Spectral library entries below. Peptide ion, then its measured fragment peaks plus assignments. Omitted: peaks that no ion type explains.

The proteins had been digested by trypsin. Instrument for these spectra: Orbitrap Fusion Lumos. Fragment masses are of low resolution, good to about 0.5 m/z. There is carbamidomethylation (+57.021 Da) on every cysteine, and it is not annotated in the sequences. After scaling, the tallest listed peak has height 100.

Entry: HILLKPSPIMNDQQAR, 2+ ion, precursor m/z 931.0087
  175.17 | 19 "y1"
  223.15 | 100 "a2"
  251.14 | 98 "b2"
  346.20 | 88 "b3-H2O"
  364.29 | 85 "b3"
  365.26 | 24 "b3 isotope"
  449.35 | 13 "a4"
  477.29 | 57 "b4"
  478.40 | 25 "b4 isotope"
  502.29 | 39 "y4"
  605.41 | 23 "b5"
  693.14 | 16 "y12^2"
  806.39 | 15 "y14^2"
  862.77 | 19 "y15^2"
  1256.57 | 60 "y11"
Confidence: very high